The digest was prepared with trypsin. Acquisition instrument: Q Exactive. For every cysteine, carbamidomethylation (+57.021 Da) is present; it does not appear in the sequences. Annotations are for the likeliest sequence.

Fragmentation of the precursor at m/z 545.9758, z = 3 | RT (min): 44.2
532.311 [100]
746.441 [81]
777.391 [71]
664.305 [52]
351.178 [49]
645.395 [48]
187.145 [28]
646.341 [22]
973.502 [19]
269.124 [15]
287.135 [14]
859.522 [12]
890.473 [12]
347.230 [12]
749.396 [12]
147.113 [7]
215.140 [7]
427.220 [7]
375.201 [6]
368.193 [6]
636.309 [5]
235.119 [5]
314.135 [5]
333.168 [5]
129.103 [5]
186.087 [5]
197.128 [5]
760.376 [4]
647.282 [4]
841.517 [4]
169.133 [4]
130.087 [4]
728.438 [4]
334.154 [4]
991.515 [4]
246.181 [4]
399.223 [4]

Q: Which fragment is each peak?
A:
147.113	y1 +K
246.181	y2 +V
347.230	y3 +T
532.311	y5 +GQ
645.395	y6 +I
746.441	y7 +T
859.522	y8 +L
351.178	b3 +VNH
664.305	b6 +PSE
777.391	b7 +I
890.473	b8 +L
991.515	b9 +T
129.103	y1-H2O
130.087	y1-NH3
728.438	y7-H2O
841.517	y8-H2O
333.168	b3-H2O
334.154	b3-NH3
647.282	b6-NH3
973.502	b9-H2O
636.309	a6
749.396	a7
186.087	int. GQ
187.145	int. LT-CO
197.128	int. LT-H2O
215.140	int. LT
235.119	int. HP
269.124	int. GQT-H2O
287.135	int. GQT
314.135	int. PSE
427.220	int. PSEI

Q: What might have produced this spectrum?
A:
* VNHPSEILTIGQTVK (99%)

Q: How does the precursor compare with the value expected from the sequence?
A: The m/z should be 545.9737 in theory, so the error is +3.9 ppm.

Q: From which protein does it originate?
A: 30S ribosomal protein S1 (rpsA, Q57FY6), residues 234 to 248.